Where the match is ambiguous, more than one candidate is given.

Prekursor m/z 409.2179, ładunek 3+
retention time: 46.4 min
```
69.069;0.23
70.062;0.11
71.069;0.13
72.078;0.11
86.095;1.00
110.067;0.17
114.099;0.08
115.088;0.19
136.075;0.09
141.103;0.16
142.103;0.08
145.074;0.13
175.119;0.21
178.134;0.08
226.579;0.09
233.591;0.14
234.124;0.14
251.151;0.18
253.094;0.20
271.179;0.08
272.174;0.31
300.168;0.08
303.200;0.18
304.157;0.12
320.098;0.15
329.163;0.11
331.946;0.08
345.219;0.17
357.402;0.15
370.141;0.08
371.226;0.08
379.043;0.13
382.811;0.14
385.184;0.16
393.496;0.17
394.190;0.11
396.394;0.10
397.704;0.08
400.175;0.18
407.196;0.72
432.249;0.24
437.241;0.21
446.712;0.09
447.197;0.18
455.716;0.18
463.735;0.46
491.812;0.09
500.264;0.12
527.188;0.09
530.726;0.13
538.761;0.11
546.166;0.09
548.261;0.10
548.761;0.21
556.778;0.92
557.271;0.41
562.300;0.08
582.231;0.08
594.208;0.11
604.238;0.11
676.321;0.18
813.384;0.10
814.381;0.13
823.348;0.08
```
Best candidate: IWLHDESGLR - 0.99
Modified residues: none | Monoisotopic mass: 1224.6251 Da | Error: +5.5 ppm | Bonds covered: 7 of 9 | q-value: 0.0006 | Protein's organism: Haloferax mediterranei
Identified fragments:
86.095,imm L/I
175.119,y1
251.151,internal-LH
271.179,y2-NH3
272.174,a2
300.168,b2
345.219,y3
407.196,y7^2
432.249,y4
463.735,y8^2
548.261,y9-NH3^2
556.778,y9^2
676.321,y6
813.384,y7

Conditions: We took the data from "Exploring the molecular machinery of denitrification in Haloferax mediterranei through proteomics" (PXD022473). Derived from Haloferax mediterranei ATCC 33500. Sample conditions: strain: R-4 (ATCC 33500); material: membrane fraction (detergent micelles); genotype: wild type; treatment: anaerobic with 50 mM nitrate (denitrifying); time: 6 days anaerobic incubation; medium: 20% salt water with 0.5% yeast extract; extract: Triton X-100 solubilised membrane proteins; method: reversed-phase peptide LC, positive ESI QTOF, Auto MS/MS. The digesting enzyme was trypsin. Which fragmentation method? CID.